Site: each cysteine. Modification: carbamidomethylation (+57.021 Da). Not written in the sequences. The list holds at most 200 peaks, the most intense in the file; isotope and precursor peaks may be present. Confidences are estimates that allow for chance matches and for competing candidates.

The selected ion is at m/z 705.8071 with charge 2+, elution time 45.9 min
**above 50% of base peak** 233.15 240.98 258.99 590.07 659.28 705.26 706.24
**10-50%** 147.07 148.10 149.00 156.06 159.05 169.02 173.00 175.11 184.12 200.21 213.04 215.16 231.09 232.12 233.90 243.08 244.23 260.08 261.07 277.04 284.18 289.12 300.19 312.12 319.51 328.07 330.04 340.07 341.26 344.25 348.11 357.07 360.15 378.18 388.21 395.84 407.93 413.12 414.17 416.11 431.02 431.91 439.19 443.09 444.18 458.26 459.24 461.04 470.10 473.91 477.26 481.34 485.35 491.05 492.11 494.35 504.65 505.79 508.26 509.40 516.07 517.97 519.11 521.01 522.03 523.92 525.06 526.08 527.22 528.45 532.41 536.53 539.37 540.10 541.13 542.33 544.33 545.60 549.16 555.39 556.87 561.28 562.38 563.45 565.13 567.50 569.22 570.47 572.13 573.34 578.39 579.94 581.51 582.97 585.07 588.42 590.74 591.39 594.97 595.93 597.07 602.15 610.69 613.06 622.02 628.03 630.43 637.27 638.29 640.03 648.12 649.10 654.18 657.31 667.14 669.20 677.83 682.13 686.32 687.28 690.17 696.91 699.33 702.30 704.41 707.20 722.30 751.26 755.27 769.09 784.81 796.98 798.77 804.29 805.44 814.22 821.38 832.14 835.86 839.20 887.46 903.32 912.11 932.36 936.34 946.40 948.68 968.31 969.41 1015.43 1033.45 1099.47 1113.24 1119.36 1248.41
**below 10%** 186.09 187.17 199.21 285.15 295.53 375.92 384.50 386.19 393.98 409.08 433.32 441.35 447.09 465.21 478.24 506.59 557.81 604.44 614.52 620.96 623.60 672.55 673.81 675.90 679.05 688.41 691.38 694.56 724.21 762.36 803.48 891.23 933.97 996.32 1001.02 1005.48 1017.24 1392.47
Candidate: M[+15.9949]ISELNQNSTEE - 99%
Error: +1.1 ppm
Intensity explained: 14%
Protein match: Ribosome-binding factor A (rbfA, D6GRX3)
Protein positions: 110-121
Species: Filifactor alocis
Measured neutral mass: 1409.600 Da
Assigned peaks: 148.10: y1+ | 233.15: a2+ | 243.08: b2-H2O+ | 261.07: b2+ | 277.04: y2+ | 330.04: b3-H2O+ | 348.11: b3+ | 378.18: y3+ | 459.24: b4-H2O+ | 465.21: y4+ | 477.26: b4+ | 478.24: b4+ M+1 | 590.07: b5+ | 686.32: b6-H2O+ | 696.91: prec-H2O++ | 821.38: y7+ | 946.40: b8+ | 1015.43: b9-H2O+ | 1033.45: b9+

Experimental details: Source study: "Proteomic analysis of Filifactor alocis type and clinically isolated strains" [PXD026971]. Sample organism: Filifactor alocis. Sample details: material: cells; medium: fastidious anaerobe agar; time: 3 days; extract: tryptic digest (PreOmics iST). The digest was prepared with trypsin. Spectra were acquired by HCD fragmentation; the instrument was Orbitrap Fusion. Fragments were measured at unit resolution, so match them within 0.5 m/z.